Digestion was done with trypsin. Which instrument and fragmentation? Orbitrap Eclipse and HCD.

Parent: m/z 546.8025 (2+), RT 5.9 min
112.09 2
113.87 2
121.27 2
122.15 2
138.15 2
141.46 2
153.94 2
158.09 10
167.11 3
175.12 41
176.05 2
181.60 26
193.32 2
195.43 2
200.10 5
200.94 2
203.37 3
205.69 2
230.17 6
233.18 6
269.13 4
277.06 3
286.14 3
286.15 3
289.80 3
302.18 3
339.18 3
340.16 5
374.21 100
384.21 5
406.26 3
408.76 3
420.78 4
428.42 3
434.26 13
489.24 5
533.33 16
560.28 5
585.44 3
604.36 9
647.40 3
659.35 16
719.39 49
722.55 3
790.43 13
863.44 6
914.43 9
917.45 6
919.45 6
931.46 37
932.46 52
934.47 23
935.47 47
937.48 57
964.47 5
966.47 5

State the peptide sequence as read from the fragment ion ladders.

The precursor is at m/z 546.8025, its charge is 2+, and its neutral mass is 1091.590 Da.

y series, C-terminal residue first, counted from water plus a proton (19.018):
y1 175.12: +156.10 = R
y3 374.21: +199.09 = a gap, perhaps A + Q
y4 489.24: +115.03 = D
y5 560.28: +71.04 = A
y6 659.35: +99.07 = V
Subtracting the last y ion from MH+: 433.25 = E with the terminal +304.21

For the b series, read from the N-terminus and start from a proton (1.007):
b1 434.26: +433.25 = E with the terminal +304.21
b2 533.33: +99.07 = V
b3 604.36: +71.03 = A
b4 719.39: +115.03 = D
b5 790.43: +71.04 = A
Last b ion to whole peptide (MH+, less water): 284.16 = a gap, perhaps Q + R

Between the cleavages of b 790.43 and y 175.12, by the precursor mass: 128.06 = Q

The sequence assigned to this spectrum is [TMTpro]-EVADAQR, and its computed mass is 1091.590 Da.

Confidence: 99%
Ion assignments: 112.09 -> imm R-NH3, 158.09 -> y1-NH3, 175.12 -> y1, 200.10 -> internal AQ, 286.14 -> internal VAD, 286.15 -> y2-NH3, 374.21 -> y3, 406.26 -> a1, 434.26 -> b1, 489.24 -> y4, 533.33 -> b2, 560.28 -> y5, 604.36 -> b3, 659.35 -> y6, 719.39 -> b4, 790.43 -> b5